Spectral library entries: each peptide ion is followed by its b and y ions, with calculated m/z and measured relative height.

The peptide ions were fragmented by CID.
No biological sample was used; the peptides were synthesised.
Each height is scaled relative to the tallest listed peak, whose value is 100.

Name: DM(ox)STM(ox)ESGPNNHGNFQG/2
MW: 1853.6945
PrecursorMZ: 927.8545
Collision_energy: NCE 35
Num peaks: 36
263.070 1 b2+
350.102 3 b3+
351.166 6 y3+
451.149 3 b4+
465.209 4 y4+
522.231 2 y5+
598.185 6 b5+
629.266 2 y12++
659.290 10 y6+
667.243 3 b12++
695.754 1 b13++
702.784 2 y13++
727.227 26 b6+
753.307 11 y14++
773.333 11 y7+
796.823 48 y15++
814.259 20 b7+
826.309 34 b15++
870.341 32 y16++
871.281 12 b8+
887.375 30 y8+
890.339 100 b16++
968.334 2 b9+
984.428 39 y9+
1041.450 66 y10+
1082.376 7 b10+
1128.482 48 y11+
1196.419 5 b11+
1257.524 22 y12+
1333.478 5 b12+
1390.500 3 b13+
1404.560 15 y13+
1504.543 14 b14+
1505.607 11 y14+
1592.639 7 y15+
1651.611 12 b15+

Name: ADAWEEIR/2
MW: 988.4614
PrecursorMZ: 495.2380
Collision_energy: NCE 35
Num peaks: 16
175.119 14 y1+
187.071 16 b2+
258.108 21 b3+
288.203 14 y2+
366.687 5 y5++
402.206 35 y6++
417.246 31 y3+
444.188 24 b4+
459.719 9 y7++
546.288 100 y4+
573.230 12 b5+
702.273 8 b6+
732.367 49 y5+
803.405 44 y6+
815.357 13 b7+
918.432 2 y7+

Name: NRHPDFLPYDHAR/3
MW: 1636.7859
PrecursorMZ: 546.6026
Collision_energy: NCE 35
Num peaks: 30
175.119 3 y1+
246.156 3 y2+
253.135 1 b4++
271.151 4 b2+
310.649 24 b5++
331.156 3 y5++
379.683 77 y6++
383.215 13 y3+
384.183 45 b6++
408.210 15 b3+
436.225 9 y7++
440.725 87 b7++
489.251 13 b8++
498.242 22 y4+
505.263 4 b4+
509.759 9 y8++
570.783 5 b9++
615.799 18 y10++
620.290 10 b5+
628.296 8 b10++
661.305 20 y5+
684.328 4 y11++
696.826 2 b11++
732.344 4 b12++
758.358 100 y6+
762.379 4 y12++
767.358 12 b6+
871.442 2 y7+
880.442 31 b7+
1018.510 3 y8+

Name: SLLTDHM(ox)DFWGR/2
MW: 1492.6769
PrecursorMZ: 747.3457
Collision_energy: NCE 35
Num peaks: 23
314.207 11 b3+
418.220 16 y3+
482.708 32 y7++
530.282 11 b5+
538.740 11 b9++
540.222 16 y8++
565.288 63 y4+
590.746 68 y9++
631.779 16 b10++
647.288 100 y10++
660.290 11 b11++
667.341 26 b6+
680.315 47 y5+
703.830 32 y11++
827.350 21 y6+
929.403 47 b8+
964.409 37 y7+
1076.472 16 b9+
1079.436 26 y8+
1180.484 32 y9+
1262.551 16 b10+
1293.568 16 y10+
1319.573 11 b11+

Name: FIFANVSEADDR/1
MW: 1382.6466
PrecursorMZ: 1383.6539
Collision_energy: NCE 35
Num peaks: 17
405.173 5 y3+
408.228 3 b3+
476.210 57 y4+
479.265 4 b4+
593.308 12 b5+
605.253 22 y5+
692.377 100 b6+
779.409 10 b7+
791.353 41 y7+
905.396 32 y8+
908.451 15 b8+
976.433 50 y9+
979.488 23 b9+
1094.515 17 b10+
1123.501 52 y10+
1209.542 62 b11+
1236.585 16 y11+

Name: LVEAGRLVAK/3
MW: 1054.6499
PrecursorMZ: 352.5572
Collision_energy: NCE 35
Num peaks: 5
213.160 20 b2+
322.216 2 y6++
357.735 8 y7++
422.256 100 y8++
471.790 36 y9++

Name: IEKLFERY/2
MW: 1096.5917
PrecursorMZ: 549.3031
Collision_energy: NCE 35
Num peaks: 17
182.081 7 y1+
242.660 2 b4++
243.134 11 b2+
338.182 12 y2+
371.229 10 b3+
428.240 100 y6++
458.766 24 b7++
467.225 33 y3+
484.313 36 b4+
492.761 19 y7++
614.293 78 y4+
631.381 5 b5+
727.377 74 y5+
760.424 4 b6+
855.472 32 y6+
916.525 9 b7+
984.515 4 y7+